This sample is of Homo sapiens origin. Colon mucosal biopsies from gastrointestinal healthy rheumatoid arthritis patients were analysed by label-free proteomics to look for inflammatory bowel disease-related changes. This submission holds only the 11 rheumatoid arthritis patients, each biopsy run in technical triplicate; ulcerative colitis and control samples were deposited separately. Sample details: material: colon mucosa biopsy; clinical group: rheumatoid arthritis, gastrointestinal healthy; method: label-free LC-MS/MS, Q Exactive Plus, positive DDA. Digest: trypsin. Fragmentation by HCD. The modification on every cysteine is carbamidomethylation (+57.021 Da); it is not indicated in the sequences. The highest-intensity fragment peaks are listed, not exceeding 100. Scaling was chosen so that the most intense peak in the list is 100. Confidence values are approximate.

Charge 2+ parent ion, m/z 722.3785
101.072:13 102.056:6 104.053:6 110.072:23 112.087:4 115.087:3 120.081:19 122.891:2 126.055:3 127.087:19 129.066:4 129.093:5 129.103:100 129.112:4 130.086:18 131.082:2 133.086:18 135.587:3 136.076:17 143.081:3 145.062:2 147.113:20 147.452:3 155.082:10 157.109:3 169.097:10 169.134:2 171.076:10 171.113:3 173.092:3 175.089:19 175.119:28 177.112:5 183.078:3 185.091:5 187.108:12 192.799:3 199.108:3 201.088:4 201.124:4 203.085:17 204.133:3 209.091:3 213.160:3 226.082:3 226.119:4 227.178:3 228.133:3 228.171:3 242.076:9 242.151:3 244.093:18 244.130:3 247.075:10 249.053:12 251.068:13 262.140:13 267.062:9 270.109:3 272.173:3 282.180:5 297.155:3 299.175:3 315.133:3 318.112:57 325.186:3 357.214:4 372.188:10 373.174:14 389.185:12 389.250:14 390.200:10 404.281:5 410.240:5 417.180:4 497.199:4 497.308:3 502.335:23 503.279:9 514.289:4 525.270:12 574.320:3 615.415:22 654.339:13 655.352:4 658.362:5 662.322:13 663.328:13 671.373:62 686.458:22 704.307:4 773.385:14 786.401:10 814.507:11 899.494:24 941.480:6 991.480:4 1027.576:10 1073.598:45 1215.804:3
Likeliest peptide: AMDVKLDPALQDK
Assignment confidence: 99%
Modified residues: none | Formula: C62H106N16O21S | Calculated monoisotopic mass: 1442.7439 Da | From protein: Golgi apparatus protein 1 (GLG1, Q92896) | Protein's organism: Homo sapiens | Neutral mass: 1442.742 Da
Fragment annotation:
ion	m/z
immonium Q	101.07
immonium M	104.05
y1-18	129.10
y1-17	130.09
y1	147.11
a2	175.09
b2	203.09
y2-18	244.13
y2	262.14
int PAL	282.18
b3	318.11
int KLD	357.21
y3-18	372.19
y3-17	373.17
a4	389.19
y3	390.20
int PALQ	410.24
b4	417.18
y4	503.28
y9^2	514.29
int PALQD	525.27
y5	574.32
y6-17	654.34
b6	658.36
y6	671.37
b7	773.39
y7	786.40
y8	899.49
b9	941.48
y9	1027.58